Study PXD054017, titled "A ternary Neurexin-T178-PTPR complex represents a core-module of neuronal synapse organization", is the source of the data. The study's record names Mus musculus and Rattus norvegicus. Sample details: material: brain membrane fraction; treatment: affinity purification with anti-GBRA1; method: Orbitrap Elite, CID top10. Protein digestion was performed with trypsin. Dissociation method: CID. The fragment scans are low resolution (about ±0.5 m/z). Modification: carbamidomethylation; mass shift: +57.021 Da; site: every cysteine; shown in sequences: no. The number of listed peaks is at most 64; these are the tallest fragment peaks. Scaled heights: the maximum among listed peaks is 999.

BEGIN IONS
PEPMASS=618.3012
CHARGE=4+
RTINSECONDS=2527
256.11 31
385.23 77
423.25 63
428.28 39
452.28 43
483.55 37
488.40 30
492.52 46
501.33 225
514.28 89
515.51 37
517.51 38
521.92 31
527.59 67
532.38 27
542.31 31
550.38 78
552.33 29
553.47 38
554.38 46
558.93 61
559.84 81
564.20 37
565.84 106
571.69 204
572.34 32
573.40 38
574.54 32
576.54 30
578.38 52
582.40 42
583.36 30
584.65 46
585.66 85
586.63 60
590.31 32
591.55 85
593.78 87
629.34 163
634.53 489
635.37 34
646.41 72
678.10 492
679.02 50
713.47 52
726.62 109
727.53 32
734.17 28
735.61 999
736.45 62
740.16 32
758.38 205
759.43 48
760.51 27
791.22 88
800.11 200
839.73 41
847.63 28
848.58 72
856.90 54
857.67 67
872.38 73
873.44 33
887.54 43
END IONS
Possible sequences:
1. RVEEDENEDSPSNQKWVLAPK: 0.99
Explained intensity: 62%; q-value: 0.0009; From protein: Gamma-aminobutyric acid receptor subunit gamma-3 (Gabrg3, P27681); Position in protein: 21-41; Organism: Mus musculus; Order not shown by the fragments: R1-V2, S12-K15, W16-V17, L18-K21
Annotation:
256.11,b2
385.23,b3
428.28,y4
501.33,b8++
514.28,b4
571.69,y15+++
585.66,y10++
629.34,b5
634.53,y11++
678.10,y12++
713.47,y6
726.62,y13-H2O++
735.61,y13++
758.38,b6
759.43,b6 isotope
800.11,y14++
872.38,b7
873.44,b7 isotope